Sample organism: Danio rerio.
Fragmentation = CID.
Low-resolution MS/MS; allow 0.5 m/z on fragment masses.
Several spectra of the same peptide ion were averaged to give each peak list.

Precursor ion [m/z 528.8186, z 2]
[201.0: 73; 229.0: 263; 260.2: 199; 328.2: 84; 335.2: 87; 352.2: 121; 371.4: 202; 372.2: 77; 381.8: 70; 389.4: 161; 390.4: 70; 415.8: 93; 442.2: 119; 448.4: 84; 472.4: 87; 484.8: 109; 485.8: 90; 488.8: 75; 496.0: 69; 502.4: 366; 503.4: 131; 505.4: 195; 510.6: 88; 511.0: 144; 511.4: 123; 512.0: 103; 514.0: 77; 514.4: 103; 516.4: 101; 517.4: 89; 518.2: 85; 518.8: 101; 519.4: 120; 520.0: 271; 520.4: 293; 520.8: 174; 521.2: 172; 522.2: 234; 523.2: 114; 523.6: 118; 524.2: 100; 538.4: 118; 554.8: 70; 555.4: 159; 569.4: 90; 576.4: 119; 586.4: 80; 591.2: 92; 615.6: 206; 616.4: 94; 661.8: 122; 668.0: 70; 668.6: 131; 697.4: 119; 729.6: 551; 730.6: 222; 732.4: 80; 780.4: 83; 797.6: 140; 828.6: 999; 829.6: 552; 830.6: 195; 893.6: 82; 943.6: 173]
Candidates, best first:
#1 IDVNLLELK | firm
PTMs: none
Chemical formula: C48H85N11O15
Monoisotopic mass: 1055.6227 Da
Explained intensity: 52%
Cleavages seen: 7 of 8
Protein: V-type proton ATPase subunit C 1-B (atp6v1c1b, Q5XIY6)
Species: Danio rerio
Annotated peaks: 229.0 -> b2, 260.2 -> y2, 328.2 -> b3, 389.4 -> y3, 442.2 -> b4, 472.4 -> y8^2, 502.4 -> y4, 503.4 -> y4 iso1, 520.0 -> precursor-H2O^2, 538.4 -> b5-NH3, 555.4 -> b5, 615.6 -> y5, 616.4 -> y5 iso1, 668.6 -> b6, 729.6 -> y6, 730.6 -> y6 iso1, 780.4 -> b7-NH3, 797.6 -> b7, 828.6 -> y7, 829.6 -> y7 iso1, 893.6 -> b8-NH3, 943.6 -> y8